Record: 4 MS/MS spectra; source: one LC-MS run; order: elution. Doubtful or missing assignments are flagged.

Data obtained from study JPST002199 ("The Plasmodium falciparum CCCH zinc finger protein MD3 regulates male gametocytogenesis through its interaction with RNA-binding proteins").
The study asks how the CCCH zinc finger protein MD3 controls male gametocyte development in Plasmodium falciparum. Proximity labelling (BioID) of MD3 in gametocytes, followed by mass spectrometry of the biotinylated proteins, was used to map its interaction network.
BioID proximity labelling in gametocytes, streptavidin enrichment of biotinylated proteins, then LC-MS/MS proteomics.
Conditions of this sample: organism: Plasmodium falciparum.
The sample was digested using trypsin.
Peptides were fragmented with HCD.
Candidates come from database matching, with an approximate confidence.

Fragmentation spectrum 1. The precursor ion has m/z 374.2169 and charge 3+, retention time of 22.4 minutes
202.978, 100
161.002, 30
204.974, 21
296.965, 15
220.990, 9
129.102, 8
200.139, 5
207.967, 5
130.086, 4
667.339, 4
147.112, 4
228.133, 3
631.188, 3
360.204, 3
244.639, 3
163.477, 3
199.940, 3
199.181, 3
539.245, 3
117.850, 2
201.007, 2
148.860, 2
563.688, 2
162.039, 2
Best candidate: unassigned

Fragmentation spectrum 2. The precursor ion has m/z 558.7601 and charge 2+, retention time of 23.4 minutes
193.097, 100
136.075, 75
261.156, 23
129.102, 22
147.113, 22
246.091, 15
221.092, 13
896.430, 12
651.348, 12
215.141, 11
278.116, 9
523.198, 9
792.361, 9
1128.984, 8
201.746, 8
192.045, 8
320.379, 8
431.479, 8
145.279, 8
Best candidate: GYNMNYINK
How sure: very likely, 85%
Other contenders: nothing close
Ion assignments: 147.113 is y1, 261.156 is y2, 651.348 is y5, 896.430 is y7, 221.092 is b2, 129.102 is y1-H2O, 193.097 is a2, 246.091 is int. NM, 278.116 is int. YN, 523.198 is int. YNMN, 136.075 is imm. Y

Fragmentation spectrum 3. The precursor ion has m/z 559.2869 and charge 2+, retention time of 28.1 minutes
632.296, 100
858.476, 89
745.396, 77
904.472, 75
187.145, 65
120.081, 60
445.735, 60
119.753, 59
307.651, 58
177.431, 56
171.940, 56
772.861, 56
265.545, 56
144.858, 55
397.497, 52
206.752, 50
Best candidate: QMLLNEVDR
How sure: likely, 80%
Other contenders: nothing close
Ion assignments: 632.296 is y5, 745.396 is y6, 858.476 is y7, 307.651 is y5-H2O++

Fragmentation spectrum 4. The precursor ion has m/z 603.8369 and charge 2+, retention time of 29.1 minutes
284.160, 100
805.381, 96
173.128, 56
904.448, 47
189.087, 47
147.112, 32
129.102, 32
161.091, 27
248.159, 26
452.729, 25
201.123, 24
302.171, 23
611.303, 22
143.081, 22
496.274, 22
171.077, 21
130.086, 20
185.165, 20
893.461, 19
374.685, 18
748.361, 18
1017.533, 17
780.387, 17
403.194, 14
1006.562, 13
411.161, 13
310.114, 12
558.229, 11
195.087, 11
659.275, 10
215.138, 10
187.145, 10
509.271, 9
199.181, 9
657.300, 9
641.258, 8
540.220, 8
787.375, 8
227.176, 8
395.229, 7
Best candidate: SIILENQVYK
How sure: likely, 70%
Other contenders: nothing close
Ion assignments: 147.112 is y1, 780.387 is y6, 1006.562 is y8, 201.123 is b2, 129.102 is y1-H2O, 130.086 is y1-NH3, 173.128 is a2
Probable second peptide in the scan: STLVGHDTFTK [z=2] - 189.087 is b2, 248.159 is y2, 302.171 is b3, 395.229 is y3, 496.274 is y4, 611.303 is y5, 748.361 is y6, 805.381 is y7, 904.448 is y8, 1017.533 is y9